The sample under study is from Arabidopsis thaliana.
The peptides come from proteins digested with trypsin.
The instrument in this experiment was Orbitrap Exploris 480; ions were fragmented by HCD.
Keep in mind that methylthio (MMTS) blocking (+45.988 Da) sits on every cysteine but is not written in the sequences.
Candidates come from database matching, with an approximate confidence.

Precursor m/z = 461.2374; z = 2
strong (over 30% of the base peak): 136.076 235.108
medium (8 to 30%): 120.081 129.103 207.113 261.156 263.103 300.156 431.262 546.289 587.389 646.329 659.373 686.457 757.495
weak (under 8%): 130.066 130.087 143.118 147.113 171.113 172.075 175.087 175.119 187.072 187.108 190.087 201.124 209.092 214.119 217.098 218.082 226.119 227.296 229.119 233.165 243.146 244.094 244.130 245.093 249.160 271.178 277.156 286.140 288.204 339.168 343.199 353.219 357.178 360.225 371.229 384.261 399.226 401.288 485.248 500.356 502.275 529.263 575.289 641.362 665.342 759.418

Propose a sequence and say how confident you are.
DFLDAVNK
Certainty: 99%

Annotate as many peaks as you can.
147.113 y1 +K | 261.156 y2 +N | 360.225 y3 +V | 431.262 y4 +A | 546.289 y5 +D | 659.373 y6 +L | 263.103 b2 +DF | 129.103 y1-H2O | 130.087 y1-NH3 | 243.146 y2-H2O | 244.130 y2-NH3 | 343.199 y3-NH3 | 529.263 y5-NH3 | 641.362 y6-H2O | 245.093 b2-H2O | 235.108 a2 | 143.118 int. AV-CO | 171.113 int. AV | 187.072 int. DA | 201.124 int. LD-CO | 214.119 int. VN | 229.119 int. LD | 286.140 int. DAV | 300.156 int. LDA | 399.226 int. LDAV | 120.081 immonium F

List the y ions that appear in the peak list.
y1, y2, y3, y4, y5 and y6.

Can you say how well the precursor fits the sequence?
The error is -0.1 ppm relative to the theoretical m/z of 461.2374.

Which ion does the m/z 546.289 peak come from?
m/z 546.289 is identified as y5, representing the last 5 residues (DAVNK), charge 1+.

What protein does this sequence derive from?
26S proteasome regulatory subunit 7 homolog A (RPT1A, Q9SSB5), residues 401 to 408; the same sequence is also encoded elsewhere (other genes: 6).